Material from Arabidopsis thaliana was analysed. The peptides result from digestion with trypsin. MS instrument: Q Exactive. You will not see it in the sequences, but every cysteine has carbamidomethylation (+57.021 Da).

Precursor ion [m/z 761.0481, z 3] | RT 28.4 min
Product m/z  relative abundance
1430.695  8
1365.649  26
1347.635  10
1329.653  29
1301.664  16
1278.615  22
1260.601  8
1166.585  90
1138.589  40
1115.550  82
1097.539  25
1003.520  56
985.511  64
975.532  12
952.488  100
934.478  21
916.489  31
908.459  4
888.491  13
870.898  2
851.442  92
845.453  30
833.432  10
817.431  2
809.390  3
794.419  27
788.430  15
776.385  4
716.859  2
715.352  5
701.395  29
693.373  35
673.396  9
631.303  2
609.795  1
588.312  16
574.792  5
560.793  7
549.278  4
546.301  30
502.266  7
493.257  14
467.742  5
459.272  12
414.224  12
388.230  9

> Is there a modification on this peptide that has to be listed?
None.

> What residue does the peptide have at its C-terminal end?
The residue is arginine (R).

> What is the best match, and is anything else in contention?
RTVSSGISGASYYTGTFSAVNR (99%)

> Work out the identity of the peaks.
y3 at 388.230, y4 at 459.272, y5 at 546.301, y6 at 693.373, y7 at 794.419, y8 at 851.442, y9 at 952.488, y10 at 1115.550, y11 at 1278.615, y12 at 1365.649, b6 at 588.312, b7 at 701.395, b8 at 788.430, b9 at 845.453, b10 at 916.489, b11 at 1003.520, b11++ at 502.266, b12 at 1166.585, b13 at 1329.653, b14 at 1430.695, y8-H2O at 833.432, y9-H2O at 934.478, y9-H2O++ at 467.742, y10-H2O at 1097.539, y10-H2O++ at 549.278, y11-H2O at 1260.601, y11-NH3++ at 631.303, y12-H2O at 1347.635, b9-H2O++ at 414.224, b11-H2O at 985.511, b11-H2O++ at 493.257, b12-H2O++ at 574.792, a10 at 888.491, a11 at 975.532, a12 at 1138.589